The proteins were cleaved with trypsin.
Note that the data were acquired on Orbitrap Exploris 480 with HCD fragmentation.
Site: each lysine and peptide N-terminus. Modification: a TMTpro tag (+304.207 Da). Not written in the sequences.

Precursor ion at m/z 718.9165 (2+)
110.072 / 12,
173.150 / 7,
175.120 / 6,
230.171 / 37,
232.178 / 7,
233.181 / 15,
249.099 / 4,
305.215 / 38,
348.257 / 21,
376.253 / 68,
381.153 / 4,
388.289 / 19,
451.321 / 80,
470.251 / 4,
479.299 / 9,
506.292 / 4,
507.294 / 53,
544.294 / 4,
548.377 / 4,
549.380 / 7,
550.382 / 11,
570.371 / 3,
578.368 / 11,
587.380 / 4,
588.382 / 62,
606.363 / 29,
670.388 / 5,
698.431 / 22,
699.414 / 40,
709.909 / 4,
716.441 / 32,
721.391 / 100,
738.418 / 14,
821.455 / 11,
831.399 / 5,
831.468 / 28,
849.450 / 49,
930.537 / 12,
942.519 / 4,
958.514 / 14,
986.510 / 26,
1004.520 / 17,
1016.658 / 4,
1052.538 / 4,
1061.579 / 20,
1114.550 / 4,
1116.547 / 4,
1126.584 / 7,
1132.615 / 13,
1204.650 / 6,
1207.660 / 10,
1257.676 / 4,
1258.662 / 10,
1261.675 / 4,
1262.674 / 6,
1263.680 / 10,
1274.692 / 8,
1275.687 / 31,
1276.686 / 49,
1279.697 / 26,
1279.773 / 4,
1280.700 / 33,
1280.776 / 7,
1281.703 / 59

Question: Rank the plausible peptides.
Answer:
  AMVDQHK, 99%

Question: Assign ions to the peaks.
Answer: 110.072 -> imm(H), 305.215 -> intact tag, 348.257 -> a1+, 376.253 -> b1+, 381.153 -> int(DQH), 451.321 -> y1+, 479.299 -> a2+, 507.294 -> b2+, 570.371 -> y2-H2O+, 578.368 -> a3+, 588.382 -> y2+, 606.363 -> b3+, 698.431 -> y3-H2O+, 699.414 -> y3-NH3+, 709.909 -> precursor-H2O++, 716.441 -> y3+, 721.391 -> b4+, 821.455 -> a5+, 831.468 -> y4+, 849.450 -> b5+, 930.537 -> y5+, 958.514 -> a6+, 986.510 -> b6+, 1061.579 -> y6+

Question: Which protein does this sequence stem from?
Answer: Glycine dehydrogenase (decarboxylating), mitochondrial (Gldc, Q91W43), residues 688 to 694.